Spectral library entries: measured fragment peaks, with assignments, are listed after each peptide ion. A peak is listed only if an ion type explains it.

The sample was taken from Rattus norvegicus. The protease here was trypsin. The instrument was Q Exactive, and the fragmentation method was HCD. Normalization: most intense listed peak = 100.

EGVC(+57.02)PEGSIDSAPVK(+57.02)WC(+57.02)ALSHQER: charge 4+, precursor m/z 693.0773
159.0764	41	a2
159.0918	63	imm(W)
169.0611	39	b2-18
175.1195	56	y1
187.0714	100	b2
268.1654	43	int(APV)
284.1239	37	int(PEG)
286.1393	45	b3
382.2433	33	int(PVK(+57.02))
569.2809	30	y4
656.3079	59	y5
686.3240	35	y10^2
769.3875	37	y6
775.3745	64	y20^3
784.3916	89	y12^2
840.4238	38	y7
920.9399	48	y15^2
1000.4636	73	y8
1049.4956	28	y18^2
1186.5370	83	y9
Conf.: 90%

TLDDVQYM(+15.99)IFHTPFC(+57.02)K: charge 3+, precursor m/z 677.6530
147.1126	9	y1
187.1443	100	a2
197.1299	2	b2-18
201.1244	3	int(LD-28)
215.1391	18	b2
228.1343	5	int(VQ)
229.1183	4	int(LD)
231.0616	6	int(DD)
307.1431	11	y2
311.1059	3	int(YM(+15.99))
330.1289	9	int(DDV)
330.1679	3	b3
445.1924	3	b4
454.2120	3	y3
551.2635	18	y4
652.3175	8	y5
680.3207	3	y10^2
789.3728	5	y6
876.9011	3	y14-64^2
908.9103	2	y14^2
936.4401	8	y7
1132.5602	2	y9-64
1196.5608	3	y9
1295.6163	3	y10-64
1359.6165	5	y10
Conf.: 99%

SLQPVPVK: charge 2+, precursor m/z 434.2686
147.1127	52	y1
169.1336	17	int(PV-28)
173.1285	100	a2
183.1133	8	b2-18
197.1285	33	int(PV)
201.1238	42	b2
226.1197	7	int(QP)
242.1508	5	int(LQ)
246.1816	6	y2
343.2338	80	y3
442.3031	9	y4
539.3550	37	y5
Conf.: 99%

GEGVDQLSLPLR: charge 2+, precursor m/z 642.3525
158.0928	22	y1-17
159.0777	16	a2
175.1187	93	y1
187.0719	21	b2
244.0934	30	b3
271.1742	14	y2-17
288.2028	100	y2
385.2556	29	y3
585.3698	40	y5
698.4528	27	y6
826.5098	26	y7
941.5480	48	y8
Conf.: 99%